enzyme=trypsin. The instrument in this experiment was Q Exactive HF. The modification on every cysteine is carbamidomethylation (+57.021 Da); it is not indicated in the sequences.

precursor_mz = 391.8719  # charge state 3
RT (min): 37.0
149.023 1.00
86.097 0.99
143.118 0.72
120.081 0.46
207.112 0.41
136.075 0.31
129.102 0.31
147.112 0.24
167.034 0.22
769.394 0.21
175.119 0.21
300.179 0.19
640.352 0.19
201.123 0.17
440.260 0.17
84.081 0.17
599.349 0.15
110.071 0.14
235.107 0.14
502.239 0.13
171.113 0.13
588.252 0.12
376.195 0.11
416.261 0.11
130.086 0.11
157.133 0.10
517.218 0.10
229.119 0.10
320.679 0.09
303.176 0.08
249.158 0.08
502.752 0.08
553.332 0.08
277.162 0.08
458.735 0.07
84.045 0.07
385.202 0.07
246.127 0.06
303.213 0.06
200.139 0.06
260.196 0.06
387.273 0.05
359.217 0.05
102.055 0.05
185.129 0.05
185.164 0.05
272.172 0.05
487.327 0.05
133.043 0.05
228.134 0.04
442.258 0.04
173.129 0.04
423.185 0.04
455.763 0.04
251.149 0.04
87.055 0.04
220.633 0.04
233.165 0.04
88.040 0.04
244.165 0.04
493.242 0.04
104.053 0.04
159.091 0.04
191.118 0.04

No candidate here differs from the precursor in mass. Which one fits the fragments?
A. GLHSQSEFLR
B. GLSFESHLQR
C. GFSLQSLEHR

Answer: B
b and y ions matched: 2 for A, 10 for B and 3 for C.

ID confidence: 99%
Assignments: y1 175.119; y2 303.176; y3 416.261; y4++ 277.162; y5 640.352; y5++ 320.679; y6 769.394; y6++ 385.202; y7++ 458.735; b2 171.113; y6-H2O++ 376.195; y8-H2O++ 493.242; a2 143.118; Imm-E-H2O 84.045; Imm-L/I 86.097; Imm-E 102.055; Imm-H 110.071; Imm-F 120.081